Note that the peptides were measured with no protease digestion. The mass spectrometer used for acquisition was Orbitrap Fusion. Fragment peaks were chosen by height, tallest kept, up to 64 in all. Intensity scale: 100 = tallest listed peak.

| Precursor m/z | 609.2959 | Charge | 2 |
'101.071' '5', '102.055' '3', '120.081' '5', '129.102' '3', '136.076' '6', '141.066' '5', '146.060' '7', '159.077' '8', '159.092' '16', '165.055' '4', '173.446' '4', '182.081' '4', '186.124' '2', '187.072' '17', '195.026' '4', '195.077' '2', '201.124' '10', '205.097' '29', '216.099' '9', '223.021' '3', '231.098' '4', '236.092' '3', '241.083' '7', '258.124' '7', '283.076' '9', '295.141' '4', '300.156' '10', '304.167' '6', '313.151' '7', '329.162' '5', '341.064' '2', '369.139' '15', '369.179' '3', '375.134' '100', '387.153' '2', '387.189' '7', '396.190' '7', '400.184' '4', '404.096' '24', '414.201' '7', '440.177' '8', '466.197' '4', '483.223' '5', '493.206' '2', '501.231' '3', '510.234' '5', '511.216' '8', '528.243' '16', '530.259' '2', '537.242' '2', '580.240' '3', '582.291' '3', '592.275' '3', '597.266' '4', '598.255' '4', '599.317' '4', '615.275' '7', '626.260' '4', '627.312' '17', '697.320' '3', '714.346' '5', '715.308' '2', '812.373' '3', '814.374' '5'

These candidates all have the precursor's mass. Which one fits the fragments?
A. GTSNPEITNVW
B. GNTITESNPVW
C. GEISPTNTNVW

Choose C, GEISPTNTNVW.

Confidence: confident
What each peak is:
205.097  y1
187.072  b2
159.092  immonium W
300.156  b3
159.077  a2
387.189  b4
304.167  y2
814.374  y7-17
369.179  b4-18
102.055  immonium E